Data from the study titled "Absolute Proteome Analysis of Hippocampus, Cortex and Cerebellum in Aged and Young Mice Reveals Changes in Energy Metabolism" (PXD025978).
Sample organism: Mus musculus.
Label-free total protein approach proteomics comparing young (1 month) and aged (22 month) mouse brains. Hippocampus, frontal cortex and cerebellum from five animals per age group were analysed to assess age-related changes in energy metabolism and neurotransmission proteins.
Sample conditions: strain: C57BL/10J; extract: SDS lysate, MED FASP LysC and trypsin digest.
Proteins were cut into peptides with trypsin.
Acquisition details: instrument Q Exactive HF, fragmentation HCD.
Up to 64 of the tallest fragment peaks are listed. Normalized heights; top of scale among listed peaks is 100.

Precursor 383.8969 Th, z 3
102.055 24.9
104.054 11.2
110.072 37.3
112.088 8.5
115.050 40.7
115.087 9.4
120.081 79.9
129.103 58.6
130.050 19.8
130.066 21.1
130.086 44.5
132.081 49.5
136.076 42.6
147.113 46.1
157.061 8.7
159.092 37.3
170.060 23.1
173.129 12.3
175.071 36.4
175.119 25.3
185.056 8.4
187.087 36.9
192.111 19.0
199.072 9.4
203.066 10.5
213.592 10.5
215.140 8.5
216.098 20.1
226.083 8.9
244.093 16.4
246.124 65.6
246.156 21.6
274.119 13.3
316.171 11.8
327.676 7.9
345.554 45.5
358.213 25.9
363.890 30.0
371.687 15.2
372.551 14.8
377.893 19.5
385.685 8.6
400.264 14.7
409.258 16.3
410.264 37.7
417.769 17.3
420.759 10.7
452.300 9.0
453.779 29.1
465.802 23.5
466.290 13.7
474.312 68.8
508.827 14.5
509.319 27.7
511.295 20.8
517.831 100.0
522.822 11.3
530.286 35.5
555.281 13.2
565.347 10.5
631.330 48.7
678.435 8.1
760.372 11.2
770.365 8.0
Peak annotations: y1 +K (147.11); y4 +VRY (565.35); y5 +L (678.44); y6++ +R (417.77); y7++ +L (474.31); y8++ +S (517.83); y8+++ (345.55); b2 +DS (203.07); b7++ (420.76); y1-H2O (129.10); y1-NH3 (130.09); y6-NH3++ (409.26); y7-NH3++ (465.80); y8-H2O++ (508.83); y8-NH3++ (509.32); b2-H2O (185.06); a2 (175.07); precursor-H2O+++ (377.89); immonium R-NH3 (112.09); immonium Y (136.08)
Likeliest peptide: DSLRLVRYK (prob. 99%)
Modifications: none
Molecular formula: C51H88N16O14
Theoretical neutral mass: 1148.6666 Da
Mass error: +2.0 ppm
Share of listed intensity explained: 38%
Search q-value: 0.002
Observed mass: 1148.669 Da
Residues the ladder does not order: V6-R7